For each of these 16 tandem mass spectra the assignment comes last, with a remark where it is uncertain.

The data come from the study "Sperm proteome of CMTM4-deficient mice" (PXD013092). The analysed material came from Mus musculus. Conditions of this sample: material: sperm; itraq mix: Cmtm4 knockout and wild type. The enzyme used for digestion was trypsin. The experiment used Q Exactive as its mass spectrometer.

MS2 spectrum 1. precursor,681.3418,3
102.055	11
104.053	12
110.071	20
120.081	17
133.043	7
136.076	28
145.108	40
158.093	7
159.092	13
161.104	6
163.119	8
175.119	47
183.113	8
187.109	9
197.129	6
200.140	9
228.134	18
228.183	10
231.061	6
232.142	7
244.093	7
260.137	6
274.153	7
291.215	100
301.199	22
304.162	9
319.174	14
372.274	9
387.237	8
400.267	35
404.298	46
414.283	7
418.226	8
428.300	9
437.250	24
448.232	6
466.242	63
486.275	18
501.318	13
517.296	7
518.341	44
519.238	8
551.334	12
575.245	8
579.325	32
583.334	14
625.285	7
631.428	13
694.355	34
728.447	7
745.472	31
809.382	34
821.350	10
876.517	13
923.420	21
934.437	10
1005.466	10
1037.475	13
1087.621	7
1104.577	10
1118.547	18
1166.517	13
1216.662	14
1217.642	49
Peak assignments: y1+ (291.215), b3+ (466.242), y2+ (404.298), y3+ (518.341), intact tag (145.108), b5+ (694.355), b6+ (809.382), b4+ (579.325), y5+ (745.472), b7+ (923.420), internal NL (228.134), imm. F (120.081), b2+ (319.174), y4+ (631.428), y3-NH3+ (501.318), y6+ (876.517), b8+ (1037.475), b9+ (1166.517), a4+ (551.334), imm. M (104.053), imm. E (102.055), internal NL-CO (200.140), b1+ (232.142), y5-NH3+ (728.447), internal NE (244.093), b3-H2O+ (448.232), internal DD (231.061)
Shortlist:
1) (itraq4)-SSFIDDNNEMNLNIK(itraq4) (99%)

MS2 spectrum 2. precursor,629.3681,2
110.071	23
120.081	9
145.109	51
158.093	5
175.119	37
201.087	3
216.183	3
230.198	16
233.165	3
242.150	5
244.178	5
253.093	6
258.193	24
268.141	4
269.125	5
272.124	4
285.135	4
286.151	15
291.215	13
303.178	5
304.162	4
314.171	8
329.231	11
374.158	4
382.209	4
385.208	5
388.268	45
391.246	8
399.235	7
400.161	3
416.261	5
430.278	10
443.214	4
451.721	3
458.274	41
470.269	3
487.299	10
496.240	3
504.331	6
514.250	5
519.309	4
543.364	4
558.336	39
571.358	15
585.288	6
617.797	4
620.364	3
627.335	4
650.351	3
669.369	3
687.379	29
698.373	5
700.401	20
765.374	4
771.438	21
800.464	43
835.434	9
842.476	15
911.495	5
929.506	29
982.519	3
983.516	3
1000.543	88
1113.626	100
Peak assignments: y9+ (1000.543), intact tag (145.109), y7+ (800.464), b3+ (458.274), y5+ (558.336), y1+ (175.119), y8+ (929.506), y6+ (687.379), b1+ (258.193), b6+ (771.438), b5+ (700.401), a1+ (230.198), b7+ (842.476), b4+ (571.358), y2-NH3+ (286.151), b2+ (329.231), a3+ (430.278), y4+ (487.299), internal AEL (314.171), y3-NH3+ (399.235), y3+ (416.261), y2+ (303.178), internal LEAA (385.208), internal LQ (242.150), y8-H2O+ (911.495), y1-NH3+ (158.093), a4+ (543.364), internal AELE (443.214), internal EAA (272.124), y9-NH3+ (983.516), parent-H2O++ (620.364), y6-H2O+ (669.369), internal AE (201.087), y4-NH3+ (470.269)
Shortlist:
1) (itraq4)-LAELEAALQR (99%)

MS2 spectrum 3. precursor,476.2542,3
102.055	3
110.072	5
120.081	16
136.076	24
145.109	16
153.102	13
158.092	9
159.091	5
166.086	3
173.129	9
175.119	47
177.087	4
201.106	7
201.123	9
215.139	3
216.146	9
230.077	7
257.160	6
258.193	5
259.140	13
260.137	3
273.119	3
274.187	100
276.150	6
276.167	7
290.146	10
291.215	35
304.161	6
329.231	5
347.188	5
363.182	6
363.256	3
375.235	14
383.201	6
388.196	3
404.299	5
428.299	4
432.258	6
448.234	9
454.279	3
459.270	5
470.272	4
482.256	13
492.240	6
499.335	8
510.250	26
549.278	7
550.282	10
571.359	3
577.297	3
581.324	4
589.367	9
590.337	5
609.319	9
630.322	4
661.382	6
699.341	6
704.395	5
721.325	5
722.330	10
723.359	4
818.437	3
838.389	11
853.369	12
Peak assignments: y1+ (175.119), b3+ (510.250), intact tag (145.109), imm. F (120.081), y3+ (375.235), y2-NH3+ (259.140), a3+ (482.256), b6+ (838.389), y5+ (589.367), b4+ (609.319), y1-NH3+ (158.092), y2+ (276.167), b1+ (276.150), b3-H2O+ (492.240), b2+ (363.182), y6+ (704.395), b5+ (723.359), a4+ (581.324), y5-H2O+ (571.359), y7+ (818.437)
Shortlist:
1) (itraq4)-MSFVNDLTVTR (99%)

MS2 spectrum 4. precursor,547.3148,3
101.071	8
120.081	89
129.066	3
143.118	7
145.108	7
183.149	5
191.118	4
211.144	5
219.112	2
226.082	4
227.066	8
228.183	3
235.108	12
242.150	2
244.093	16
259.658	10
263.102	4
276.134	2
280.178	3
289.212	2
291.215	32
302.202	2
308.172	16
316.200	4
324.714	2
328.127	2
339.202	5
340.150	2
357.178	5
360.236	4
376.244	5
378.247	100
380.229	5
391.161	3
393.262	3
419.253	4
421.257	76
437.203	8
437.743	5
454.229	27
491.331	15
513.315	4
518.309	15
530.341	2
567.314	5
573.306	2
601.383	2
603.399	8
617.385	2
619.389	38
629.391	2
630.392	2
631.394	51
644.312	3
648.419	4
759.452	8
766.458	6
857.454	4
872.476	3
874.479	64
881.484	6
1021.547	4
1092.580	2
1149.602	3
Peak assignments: y2+ (378.247), imm. F (120.081), b2+ (421.257), b6+ (874.479), b4+ (631.394), y5+ (619.389), y1+ (291.215), internal PLQD (454.229), b1+ (308.172), internal QD (244.093), y3+ (491.331), b3+ (518.309), internal DF-CO (235.108), b5+ (759.452), a4+ (603.399), imm. Q (101.071), intact tag (145.108), y6+ (766.458), y7+ (881.484), internal PLQ (339.202), internal LP (211.144), internal LP-CO (183.149), internal LQD (357.178), y2-H2O+ (360.236), b7+ (1021.547), internal FA-CO (191.118), b6-NH3+ (857.454), internal DF (263.102), b9+ (1149.602), internal QDF (391.161), a1+ (280.178), a2+ (393.262), internal AG (129.066), internal FA (219.112), y4-H2O+ (530.341), internal FAG (276.134), internal LQ (242.150), b8+ (1092.580), y5-H2O+ (601.383)
Shortlist:
1) (itraq4)-YLPLQDFAGISK(itraq4) (99%)

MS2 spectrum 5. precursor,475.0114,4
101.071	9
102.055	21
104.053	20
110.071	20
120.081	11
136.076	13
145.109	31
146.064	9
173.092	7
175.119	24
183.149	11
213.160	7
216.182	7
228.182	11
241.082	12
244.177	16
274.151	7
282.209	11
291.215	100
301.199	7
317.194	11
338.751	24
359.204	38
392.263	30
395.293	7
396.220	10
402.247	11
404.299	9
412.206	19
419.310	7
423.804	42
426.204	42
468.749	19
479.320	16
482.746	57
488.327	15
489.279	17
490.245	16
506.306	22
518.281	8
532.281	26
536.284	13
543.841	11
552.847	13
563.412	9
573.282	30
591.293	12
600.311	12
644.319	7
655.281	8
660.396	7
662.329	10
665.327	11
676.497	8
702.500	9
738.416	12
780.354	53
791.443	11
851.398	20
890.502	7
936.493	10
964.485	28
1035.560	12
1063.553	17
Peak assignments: y1+ (291.215), b8++ (482.746), b7++ (426.204), intact tag (145.109), y2+ (392.263), b8+ (964.485), b9++ (532.281), y3+ (506.306), imm. H (110.071), imm. M (104.053), b7+ (851.398), b9+ (1063.553), y3-NH3+ (489.279), a9+ (1035.560), a8+ (936.493), imm. Q (101.071), a1+ (146.064), b5+ (655.281)
Shortlist:
1) (ac)-MMGHRPVLVLSQNTK(itraq4) (99%)

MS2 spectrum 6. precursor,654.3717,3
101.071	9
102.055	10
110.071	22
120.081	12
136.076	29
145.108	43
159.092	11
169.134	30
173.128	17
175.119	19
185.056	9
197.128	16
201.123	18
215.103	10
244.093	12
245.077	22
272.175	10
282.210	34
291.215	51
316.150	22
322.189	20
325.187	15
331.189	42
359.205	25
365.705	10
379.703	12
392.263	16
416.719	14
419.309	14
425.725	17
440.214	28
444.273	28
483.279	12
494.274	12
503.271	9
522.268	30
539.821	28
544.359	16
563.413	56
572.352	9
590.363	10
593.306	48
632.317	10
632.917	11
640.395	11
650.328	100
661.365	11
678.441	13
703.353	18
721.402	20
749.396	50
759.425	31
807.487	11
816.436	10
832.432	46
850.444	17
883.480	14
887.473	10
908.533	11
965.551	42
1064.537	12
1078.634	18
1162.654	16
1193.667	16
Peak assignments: y2+ (563.413), y1+ (291.215), intact tag (145.108), y6+ (965.551), b1+ (331.189), y2++ (282.210), y11++ (759.425), internal PVQD (440.214), y7++ (539.821), b2+ (444.273), y7+ (1078.634), y8+ (1193.667), internal PVQ (325.187), b6+ (883.480), y3+ (678.441), y6++ (483.279), y9++ (661.365), y5+ (908.533), b4+ (640.395), imm. W (159.092), y4+ (807.487), imm. E (102.055), imm. Q (101.071)
Shortlist:
1) (itraq4)-WLPVQDLGTEDK(itraq4)K(itraq4) (99%)

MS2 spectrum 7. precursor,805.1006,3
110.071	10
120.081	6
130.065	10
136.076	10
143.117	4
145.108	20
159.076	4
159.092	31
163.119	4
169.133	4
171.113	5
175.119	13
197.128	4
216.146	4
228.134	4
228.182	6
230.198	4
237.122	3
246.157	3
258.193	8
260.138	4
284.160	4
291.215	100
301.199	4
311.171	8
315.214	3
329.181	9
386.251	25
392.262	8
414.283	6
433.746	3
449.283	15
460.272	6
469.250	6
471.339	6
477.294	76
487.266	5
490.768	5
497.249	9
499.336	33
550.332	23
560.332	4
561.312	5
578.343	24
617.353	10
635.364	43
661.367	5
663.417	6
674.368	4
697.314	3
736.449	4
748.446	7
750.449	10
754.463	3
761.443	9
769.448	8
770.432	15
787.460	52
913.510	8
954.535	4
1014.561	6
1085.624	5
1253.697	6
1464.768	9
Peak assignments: y1+ (291.215), b3+ (499.336), imm. W (159.092), b2+ (386.251), y4+ (550.332), intact tag (145.108), y3+ (449.283), imm. Y (136.076), y6+ (750.449), y2+ (392.262), b1+ (258.193), y7+ (913.510), a3+ (471.339), y5+ (663.417), y8+ (1014.561), a1+ (230.198), b8+ (954.535), b6-H2O+ (736.449), b6+ (754.463)
Shortlist:
1) (itraq4)-LQIPGTAETGTWTYSITGTK(itraq4) (99%)

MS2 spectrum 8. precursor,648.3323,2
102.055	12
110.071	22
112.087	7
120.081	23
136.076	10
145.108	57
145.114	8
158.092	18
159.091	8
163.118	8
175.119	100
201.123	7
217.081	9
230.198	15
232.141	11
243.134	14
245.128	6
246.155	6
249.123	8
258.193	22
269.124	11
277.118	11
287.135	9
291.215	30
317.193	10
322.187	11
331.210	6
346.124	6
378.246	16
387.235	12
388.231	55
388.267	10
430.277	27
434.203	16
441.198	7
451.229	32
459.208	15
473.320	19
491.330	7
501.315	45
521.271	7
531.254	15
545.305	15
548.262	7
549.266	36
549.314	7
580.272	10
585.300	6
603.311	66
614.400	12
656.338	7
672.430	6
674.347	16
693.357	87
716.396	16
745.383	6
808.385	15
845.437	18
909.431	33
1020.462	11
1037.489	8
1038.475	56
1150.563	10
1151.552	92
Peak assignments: y1+ (175.119), y5+ (693.357), b4+ (603.311), intact tag (145.108), y8+ (1038.475), y7+ (909.431), y3+ (451.229), imm. F (120.081), b1+ (258.193), y1-NH3+ (158.092), b6+ (845.437), b5+ (716.396), y3-NH3+ (434.203), internal ETDI (459.208), y6+ (808.385), a1+ (230.198), internal IE (243.134), b2+ (387.235), imm. E (102.055), y8-H2O+ (1020.462), internal EF (277.118), y4+ (580.272), y2-NH3+ (287.135), internal TD (217.081), internal EF-CO (249.123), imm. R-NH3 (112.087), b4-H2O+ (585.300), internal ETD (346.124)
Shortlist:
1) (itraq4)-LETDIEFER (99%)

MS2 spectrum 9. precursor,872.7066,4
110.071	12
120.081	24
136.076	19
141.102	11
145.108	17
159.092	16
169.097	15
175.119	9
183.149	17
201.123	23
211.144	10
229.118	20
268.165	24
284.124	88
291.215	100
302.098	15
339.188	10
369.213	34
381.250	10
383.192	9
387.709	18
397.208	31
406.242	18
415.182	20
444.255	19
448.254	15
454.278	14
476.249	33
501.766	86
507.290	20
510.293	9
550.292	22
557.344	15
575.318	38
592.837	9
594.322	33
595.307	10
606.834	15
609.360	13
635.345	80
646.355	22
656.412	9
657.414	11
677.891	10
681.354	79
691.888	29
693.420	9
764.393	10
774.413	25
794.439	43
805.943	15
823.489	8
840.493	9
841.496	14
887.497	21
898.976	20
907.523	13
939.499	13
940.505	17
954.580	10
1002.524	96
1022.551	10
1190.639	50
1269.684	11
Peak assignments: y1+ (291.215), b8+ (1002.524), internal PAD (284.124), b8++ (501.766), b11++ (635.345), y5+ (681.354), y10+ (1190.639), y6+ (794.439), b4+ (575.318), b3+ (476.249), y4+ (594.322), internal PADI (397.208), b12++ (691.888), b6+ (774.413), internal PLG (268.165), internal IS (201.123), b5+ (646.355), b9++ (550.292), b7+ (887.497), internal LD (229.118), b16++ (898.976), internal LDAD (415.182), y3+ (507.290), b7++ (444.255), b6++ (387.709), y2+ (406.242), intact tag (145.108), internal PL-CO (183.149), a3+ (448.254), internal PA (169.097), b10++ (606.834), b14++ (805.943), internal DAD (302.098), y7+ (907.523), internal PLGILD (609.360), imm. H (110.071), internal PA-CO (141.102), b11+ (1269.684), internal PLGI (381.250), internal PL (211.144), b2+ (339.188), y8+ (1022.551), internal PADII (510.293), internal DPLG (383.192)
Shortlist:
1) (itraq4)-GHHVAQLDPLGILDADLDSSVPADIISSTDK(itraq4) (99%)

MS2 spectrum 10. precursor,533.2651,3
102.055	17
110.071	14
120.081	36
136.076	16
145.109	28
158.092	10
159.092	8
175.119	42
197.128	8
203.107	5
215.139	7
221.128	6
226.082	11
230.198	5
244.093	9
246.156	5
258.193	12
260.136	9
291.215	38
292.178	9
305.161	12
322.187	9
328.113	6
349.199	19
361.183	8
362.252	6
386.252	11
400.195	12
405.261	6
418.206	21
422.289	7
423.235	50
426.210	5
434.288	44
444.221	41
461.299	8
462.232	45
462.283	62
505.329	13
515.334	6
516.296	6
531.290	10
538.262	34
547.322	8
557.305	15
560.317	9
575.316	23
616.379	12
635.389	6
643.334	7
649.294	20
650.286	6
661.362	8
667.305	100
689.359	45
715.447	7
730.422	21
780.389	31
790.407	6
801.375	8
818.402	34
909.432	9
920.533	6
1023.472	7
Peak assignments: y5+ (667.305), y3+ (423.235), b5+ (689.359), b3+ (462.232), y1+ (175.119), b3-H2O+ (444.221), imm. F (120.081), b6+ (818.402), y4+ (538.262), y6+ (780.389), intact tag (145.109), b4+ (575.316), y5-H2O+ (649.294), imm. E (102.055), b4-H2O+ (557.305), y2-NH3+ (305.161), internal NE-H2O (226.082), y1-NH3+ (158.092), b1+ (260.136), y2+ (322.187), y7+ (909.432), internal NE (244.093), a4+ (547.322), internal TI-H2O (197.128), b2+ (361.183), a5+ (661.362), b6-NH3+ (801.375), internal TI (215.139), y8+ (1023.472), a6+ (790.407)
Shortlist:
1) (itraq4)-DTTINEIEDTFR (99%)

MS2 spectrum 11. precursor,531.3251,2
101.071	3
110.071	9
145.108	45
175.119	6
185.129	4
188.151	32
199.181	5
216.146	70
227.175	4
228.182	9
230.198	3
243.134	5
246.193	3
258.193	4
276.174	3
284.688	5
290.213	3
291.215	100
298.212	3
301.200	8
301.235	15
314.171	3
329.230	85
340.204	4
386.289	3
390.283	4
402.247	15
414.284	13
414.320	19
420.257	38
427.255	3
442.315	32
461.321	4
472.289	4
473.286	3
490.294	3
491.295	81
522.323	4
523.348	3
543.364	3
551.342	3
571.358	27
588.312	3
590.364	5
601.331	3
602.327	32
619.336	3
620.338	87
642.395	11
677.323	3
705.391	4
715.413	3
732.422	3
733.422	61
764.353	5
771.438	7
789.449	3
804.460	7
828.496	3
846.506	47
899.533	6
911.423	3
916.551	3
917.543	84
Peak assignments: y1+ (291.215), y4+ (620.338), b2+ (329.230), y3+ (491.295), b1+ (216.146), y5+ (733.422), y6+ (846.506), intact tag (145.108), y2+ (420.257), a1+ (188.151), y4-H2O+ (602.327), b3+ (442.315), b4+ (571.358), a3+ (414.320), y2-H2O+ (402.247), a2+ (301.235), b5+ (642.395), b6+ (771.438), internal LI-CO (199.181), internal IE (243.134), parent-H2O++ (522.323), internal LI (227.175), internal LIEA (427.255), a4+ (543.364), internal IEA (314.171), y3-H2O+ (473.286), y5-H2O+ (715.413), y6-H2O+ (828.496)
Shortlist:
1) (itraq4)-ALIEAEK(itraq4) (50%)
2) (itraq4)-ALLEAEK(itraq4) (50%)
The I/L forms fit the peaks equally well.

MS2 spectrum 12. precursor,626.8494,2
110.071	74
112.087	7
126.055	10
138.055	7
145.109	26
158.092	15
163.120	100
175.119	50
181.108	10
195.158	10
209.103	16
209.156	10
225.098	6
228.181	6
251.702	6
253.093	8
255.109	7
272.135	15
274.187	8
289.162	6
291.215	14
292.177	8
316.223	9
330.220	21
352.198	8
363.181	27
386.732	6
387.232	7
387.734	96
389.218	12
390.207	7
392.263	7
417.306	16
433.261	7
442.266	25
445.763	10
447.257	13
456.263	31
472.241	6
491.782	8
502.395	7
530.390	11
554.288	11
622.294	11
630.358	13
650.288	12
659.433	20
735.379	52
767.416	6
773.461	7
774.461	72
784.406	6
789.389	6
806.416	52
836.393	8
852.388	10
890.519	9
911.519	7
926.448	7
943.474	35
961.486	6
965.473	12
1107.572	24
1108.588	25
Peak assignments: y1+ (175.119), y3+ (363.181), intact tag (145.109), b1+ (417.306), y1-NH3+ (158.092), b2+ (530.390), b6++ (445.763), b6+ (890.519), y8+ (836.393), imm. R-NH3 (112.087), a2+ (502.395)
Shortlist:
1) (itraq4)-K(itraq4)LGSTDMGR (90%)

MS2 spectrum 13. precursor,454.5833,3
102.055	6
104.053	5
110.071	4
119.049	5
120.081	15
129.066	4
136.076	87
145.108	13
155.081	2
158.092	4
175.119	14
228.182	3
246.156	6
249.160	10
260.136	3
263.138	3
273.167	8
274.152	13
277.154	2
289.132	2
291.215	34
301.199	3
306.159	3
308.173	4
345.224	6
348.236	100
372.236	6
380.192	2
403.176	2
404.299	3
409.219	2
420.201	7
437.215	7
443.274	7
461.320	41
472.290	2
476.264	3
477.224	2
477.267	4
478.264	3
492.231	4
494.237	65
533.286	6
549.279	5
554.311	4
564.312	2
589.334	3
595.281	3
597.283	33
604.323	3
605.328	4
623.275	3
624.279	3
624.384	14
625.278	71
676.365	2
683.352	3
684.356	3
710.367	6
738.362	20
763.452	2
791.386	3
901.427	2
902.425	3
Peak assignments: y2+ (348.236), imm. Y (136.076), b4+ (625.278), b3+ (494.237), y3+ (461.320), y1+ (291.215), a4+ (597.283), b5+ (738.362), y4+ (624.384), b1+ (274.152), intact tag (145.108), internal IY-CO (249.160), b2+ (437.215), a1+ (246.156), a5+ (710.367), imm. E (102.055), imm. M (104.053), a2+ (409.219), internal IY (277.154), b6+ (901.427)
Shortlist:
1) (itraq4)-EYGMIYLGK(itraq4) (99%)

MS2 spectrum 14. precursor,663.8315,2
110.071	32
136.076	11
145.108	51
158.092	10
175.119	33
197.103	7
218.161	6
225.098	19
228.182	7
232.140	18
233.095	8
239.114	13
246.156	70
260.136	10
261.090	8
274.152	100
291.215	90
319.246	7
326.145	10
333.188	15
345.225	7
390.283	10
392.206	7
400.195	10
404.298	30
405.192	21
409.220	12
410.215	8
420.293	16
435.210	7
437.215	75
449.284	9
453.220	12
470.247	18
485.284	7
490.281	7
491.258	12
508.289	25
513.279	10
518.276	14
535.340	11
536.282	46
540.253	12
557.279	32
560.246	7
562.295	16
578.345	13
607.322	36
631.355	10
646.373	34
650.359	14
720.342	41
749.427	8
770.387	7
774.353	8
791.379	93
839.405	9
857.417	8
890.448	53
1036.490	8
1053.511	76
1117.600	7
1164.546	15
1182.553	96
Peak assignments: b1+ (274.152), y7+ (791.379), y9+ (1053.511), b2+ (437.215), a1+ (246.156), y8+ (890.448), intact tag (145.108), b3+ (536.282), y6+ (720.342), b4+ (607.322), y1+ (175.119), imm. H (110.071), y5+ (557.279), a3+ (508.289), internal SH (225.098), y4+ (470.247), y2+ (232.140), y3+ (333.188), b3-H2O+ (518.276), internal HT (239.114), y5-NH3+ (540.253), a2+ (409.220), y4-NH3+ (453.220), imm. Y (136.076), y1-NH3+ (158.092), internal SHT (326.145), b6-H2O+ (839.405), y7-NH3+ (774.353), y9-NH3+ (1036.490), b6+ (857.417), internal SH-CO (197.103), b5+ (770.387)
Shortlist:
1) (itraq4)-EYVAYSHTGR (99%)

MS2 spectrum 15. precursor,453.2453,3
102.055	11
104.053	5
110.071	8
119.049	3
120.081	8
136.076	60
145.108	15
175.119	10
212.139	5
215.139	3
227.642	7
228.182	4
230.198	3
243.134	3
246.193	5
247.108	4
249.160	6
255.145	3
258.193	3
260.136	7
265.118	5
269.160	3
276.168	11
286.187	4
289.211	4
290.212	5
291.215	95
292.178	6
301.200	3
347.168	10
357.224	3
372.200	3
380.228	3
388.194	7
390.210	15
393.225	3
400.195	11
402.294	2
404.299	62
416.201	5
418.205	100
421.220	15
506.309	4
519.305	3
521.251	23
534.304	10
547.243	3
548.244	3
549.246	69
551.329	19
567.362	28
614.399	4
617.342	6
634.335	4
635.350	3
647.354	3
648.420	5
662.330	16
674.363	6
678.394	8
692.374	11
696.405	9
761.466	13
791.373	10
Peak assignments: b3+ (418.205), y1+ (291.215), b4+ (549.246), y2+ (404.299), imm. Y (136.076), y3+ (567.362), a4+ (521.251), b5+ (662.330), a3+ (390.210), intact tag (145.108), imm. E (102.055), b3-H2O+ (400.195), b6+ (791.373), b2+ (347.168), y4+ (696.405), y4-H2O+ (678.394), b1+ (260.136), imm. M (104.053), a5+ (634.335), internal LE (243.134), internal LE-CO (215.139)
Shortlist:
1) (itraq4)-DSAMLEYLK(itraq4) (99%)

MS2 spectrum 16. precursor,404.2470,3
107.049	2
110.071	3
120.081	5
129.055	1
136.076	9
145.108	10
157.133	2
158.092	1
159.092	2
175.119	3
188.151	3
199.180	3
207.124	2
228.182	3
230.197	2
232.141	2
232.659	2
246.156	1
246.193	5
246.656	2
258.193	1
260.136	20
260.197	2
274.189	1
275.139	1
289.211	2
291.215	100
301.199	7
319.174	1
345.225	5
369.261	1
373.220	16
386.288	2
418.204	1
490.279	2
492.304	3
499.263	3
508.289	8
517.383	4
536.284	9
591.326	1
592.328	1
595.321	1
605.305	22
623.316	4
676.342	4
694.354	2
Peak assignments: y1+ (291.215), b4-H2O+ (605.305), b1+ (260.136), b2+ (373.220), intact tag (145.108), imm. Y (136.076), b3+ (536.284), a3+ (508.289), a2+ (345.225), b4+ (623.316), b5-H2O+ (676.342), y3+ (517.383), a1+ (232.141), b5+ (694.354), y2-H2O+ (386.288), a4+ (595.321), y1-NH3+ (274.189)
Shortlist:
1) (itraq4)-DLYSALIK(itraq4) (98%)